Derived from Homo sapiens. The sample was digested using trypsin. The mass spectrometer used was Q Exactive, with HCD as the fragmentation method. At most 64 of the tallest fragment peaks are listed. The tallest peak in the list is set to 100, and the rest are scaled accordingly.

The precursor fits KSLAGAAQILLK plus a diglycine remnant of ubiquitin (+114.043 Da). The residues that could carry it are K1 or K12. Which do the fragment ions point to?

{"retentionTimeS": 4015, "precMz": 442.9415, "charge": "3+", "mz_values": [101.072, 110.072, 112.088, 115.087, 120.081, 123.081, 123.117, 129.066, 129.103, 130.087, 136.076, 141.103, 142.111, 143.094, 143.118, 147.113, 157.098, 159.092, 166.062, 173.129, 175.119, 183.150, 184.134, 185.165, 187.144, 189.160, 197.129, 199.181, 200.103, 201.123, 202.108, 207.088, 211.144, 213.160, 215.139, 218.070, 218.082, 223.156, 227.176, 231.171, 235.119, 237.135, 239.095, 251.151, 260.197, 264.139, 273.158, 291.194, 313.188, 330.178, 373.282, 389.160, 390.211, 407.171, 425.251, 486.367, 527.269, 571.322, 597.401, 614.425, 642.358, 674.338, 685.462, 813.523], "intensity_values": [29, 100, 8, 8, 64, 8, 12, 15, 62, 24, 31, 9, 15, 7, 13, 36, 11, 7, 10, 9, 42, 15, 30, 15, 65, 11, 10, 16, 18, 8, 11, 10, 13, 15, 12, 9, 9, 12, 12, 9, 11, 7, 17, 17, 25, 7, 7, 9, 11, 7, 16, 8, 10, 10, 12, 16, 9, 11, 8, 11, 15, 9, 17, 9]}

It is on K1, making the peptide K(+114.04)SLAGAAQILLK. y1 at 147.113, y3^2 at 187.144 and y2 at 260.197 will fit K1 but will not fit K12.

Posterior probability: 0.99
Assignments:
101.072,imm Q
129.103,y1-H2O
130.087,y1-NH3
147.113,y1
187.144,y3^2
200.103,int(AGA)
260.197,y2
313.188,int(AQI)
330.178,b2
373.282,y3
425.251,b3-H2O
486.367,y4
571.322,b5
597.401,y5-NH3
614.425,y5
642.358,b6
685.462,y6
813.523,y8